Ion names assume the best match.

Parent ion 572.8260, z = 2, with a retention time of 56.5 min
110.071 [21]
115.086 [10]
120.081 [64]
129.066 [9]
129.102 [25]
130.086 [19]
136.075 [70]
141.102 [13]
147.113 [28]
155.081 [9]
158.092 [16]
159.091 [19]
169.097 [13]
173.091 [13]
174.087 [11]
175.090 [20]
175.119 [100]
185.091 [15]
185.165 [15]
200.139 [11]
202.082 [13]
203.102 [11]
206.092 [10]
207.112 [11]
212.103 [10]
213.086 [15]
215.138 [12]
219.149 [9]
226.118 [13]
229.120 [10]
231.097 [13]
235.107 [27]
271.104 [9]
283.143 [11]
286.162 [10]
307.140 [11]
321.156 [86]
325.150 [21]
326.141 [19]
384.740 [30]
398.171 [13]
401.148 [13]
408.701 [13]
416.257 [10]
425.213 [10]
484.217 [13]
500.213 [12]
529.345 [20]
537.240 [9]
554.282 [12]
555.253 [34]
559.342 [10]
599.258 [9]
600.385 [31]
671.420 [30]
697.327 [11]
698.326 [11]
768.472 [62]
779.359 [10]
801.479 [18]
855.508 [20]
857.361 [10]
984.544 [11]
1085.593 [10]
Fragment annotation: 147.11 [y1 +K]; 559.34 [y5]; 801.48 [y7 +EI]; 231.10 [b2 +ET]; 129.10 [y1-H2O]; 130.09 [y1-NH3]; 200.14 [y2-H2O]; 213.09 [b2-H2O]; 203.10 [a2]
Peptide: ETIEIIDLAK - 90%
Mods: none
Formula: C51H89N11O18
Calculated monoisotopic mass: 1143.6387 Da
Mass error: -1.1 ppm
Matched intensity: 12%
Bonds covered: 4 of 9
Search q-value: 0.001
Measured neutral mass: 1143.637 Da
Order not shown by the fragments: E1-T2, E4-I5, I6-A9

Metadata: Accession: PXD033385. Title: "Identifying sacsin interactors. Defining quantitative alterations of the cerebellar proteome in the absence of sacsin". Species listed for the study: Homo sapiens and Mus musculus. Experimental condition: strain: C57BL/6; material: cerebellum; genotype: wild type; extract: whole tissue lysate (8 M urea); method: Orbitrap Exploris 480. Peptides were produced with trypsin as the protease. MS2 fragmentation method: HCD.